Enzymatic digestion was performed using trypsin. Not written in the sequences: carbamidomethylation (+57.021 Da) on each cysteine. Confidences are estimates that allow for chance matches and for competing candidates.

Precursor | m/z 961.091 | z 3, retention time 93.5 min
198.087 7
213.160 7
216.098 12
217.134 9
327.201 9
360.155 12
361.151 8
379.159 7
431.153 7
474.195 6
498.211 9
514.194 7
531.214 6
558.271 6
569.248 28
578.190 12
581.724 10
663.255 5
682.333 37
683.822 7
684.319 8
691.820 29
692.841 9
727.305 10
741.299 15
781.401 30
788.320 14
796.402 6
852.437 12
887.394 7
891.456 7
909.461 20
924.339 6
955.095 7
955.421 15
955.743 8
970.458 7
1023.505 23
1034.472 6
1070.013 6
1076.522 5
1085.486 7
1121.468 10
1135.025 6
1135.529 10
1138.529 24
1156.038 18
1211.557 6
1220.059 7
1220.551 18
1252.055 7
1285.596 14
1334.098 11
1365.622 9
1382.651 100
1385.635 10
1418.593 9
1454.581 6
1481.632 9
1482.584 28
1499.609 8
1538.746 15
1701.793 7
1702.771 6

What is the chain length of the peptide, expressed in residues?
Peptide length = 25 residues.

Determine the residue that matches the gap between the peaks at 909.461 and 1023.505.
gap=114.044; residue=asparagine (N); residue mass=114.043

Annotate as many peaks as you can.
198.087 (b2-H2O) | 213.160 (int. VI) | 216.098 (b2) | 360.155 (int. PFD) | 361.151 (b3-H2O) | 379.159 (b3) | 474.195 (int. PFDN) | 498.211 (y3) | 569.248 (y4) | 581.724 (b10-H2O++) | 663.255 (b11-H2O++) | 682.333 (y5) | 741.299 (b13-H2O++) | 781.401 (y6) | 852.437 (y7) | 909.461 (y8) | 924.339 (b8-H2O) | 955.421 (precursor-NH3+++) | 970.458 (y17++) | 1023.505 (y9) | 1085.486 (y19++) | 1135.025 (y20++) | 1135.529 (y20++ iso1) | 1138.529 (y10) | 1220.059 (y22-CH4SO++) | 1220.551 (y22-CH4SO++ iso1) | 1252.055 (y22++) | 1285.596 (y11) | 1365.622 (y12-NH3) | 1382.651 (y12) | 1482.584 (b13-NH3) | 1499.609 (b13) | 1538.746 (y14) | 1701.793 (y15)

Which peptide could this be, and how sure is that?
QSYSM(+15.99)VDDTHYGVPFDNGAVIACYR (99%)

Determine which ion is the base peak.
m/z 1382.651: y12, the last 12 residues (PFDNGAVIACYR), charge 1+.

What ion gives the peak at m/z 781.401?
Identity of m/z 781.401: y6 - the last 6 residues (VIACYR), charge 1+.

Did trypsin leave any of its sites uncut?
It has none.

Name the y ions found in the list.
y3, y4, y5, y6, y7, y8, y9, y10, y11, y12, y14, y15, y17, y19, y20 and y22.